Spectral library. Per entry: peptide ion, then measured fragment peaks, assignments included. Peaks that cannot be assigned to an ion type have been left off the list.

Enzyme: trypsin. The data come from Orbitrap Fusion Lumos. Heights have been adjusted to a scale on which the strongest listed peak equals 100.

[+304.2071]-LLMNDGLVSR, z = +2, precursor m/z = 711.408
175.119[9] [y1]
245.124[7] [y2-17]
262.150[4] [y2]
287.099[2] [internal-NDG]
305.214[7] [cleaved tag]
344.191[4] [y3-17]
361.218[3] [y3]
390.303[8] [a1]
400.183[2] [internal-NDGL]
418.298[22] [b1]
513.313[3] [y5-18]
514.300[1] [y5-17]
531.324[100] [y5]
531.382[15] [b2]
629.326[2] [y6-17]
646.352[3] [y6]
662.423[8] [b3]
702.401[6] [parent-18^2]
743.366[4] [y7-17]
760.395[4] [y7]
776.465[3] [b4]
948.513[17] [b6]
1004.516[19] [y9]
1033.606[3] [a7]
1061.596[10] [b7]
1160.664[3] [b8]
Match probability: 99%

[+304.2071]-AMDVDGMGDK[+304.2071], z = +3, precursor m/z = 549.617
215.103[4] [internal-DV]
305.214[22] [cleaved tag]
376.252[27] [b1]
451.320[55] [y1]
479.294[2] [a2]
507.291[18] [b2]
566.347[23] [y2]
605.359[4] [y3-18]
622.318[100] [b3]
623.370[87] [y3]
721.389[19] [b4]
754.408[3] [y4]
811.429[4] [y5]
836.413[23] [b5]
893.435[62] [b6]
926.455[4] [y6]
Match probability: 99%

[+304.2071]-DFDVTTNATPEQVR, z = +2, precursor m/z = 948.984
175.119[21] [y1]
355.160[14] [internal-PEQ]
388.179[5] [internal-TTNA]
402.246[26] [y3]
420.242[63] [b1]
567.308[7] [b2]
611.315[24] [y5-17]
628.338[36] [y5]
682.336[83] [b3]
729.388[10] [y6]
753.412[6] [a4]
781.406[30] [b4]
800.424[14] [y7]
864.441[7] [b5-18]
882.451[16] [b5]
914.466[15] [y8]
939.981[31] [parent-18^2]
983.505[8] [b6]
1015.513[25] [y9]
1116.560[39] [y10]
1168.583[22] [b8]
1215.631[100] [y11]
1252.604[6] [b9-17]
1269.622[23] [b9]
1330.661[18] [y12]
1460.700[6] [y13-17]
1477.732[81] [y13]
Match probability: 99%

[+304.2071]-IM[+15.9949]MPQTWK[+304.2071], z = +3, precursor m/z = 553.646
159.091[26] [imm W]
226.118[25] [internal-PQ]
305.215[12] [cleaved tag]
309.155[8] [internal-PQT-18]
310.689[16] [y2-17^2]
327.166[12] [internal-PQT]
390.304[13] [a1]
418.298[77] [b1]
451.319[100] [y1]
473.276[6] [y5-18^2]
473.768[5] [y5-17^2]
482.280[8] [y5^2]
501.336[31] [b2-64]
565.333[99] [b2]
632.376[24] [b3-64]
637.399[58] [y2]
668.379[27] [a3]
696.374[84] [b3]
738.446[42] [y3]
849.480[13] [y4-17]
921.479[4] [b5]
963.554[3] [y5]
Match probability: 99%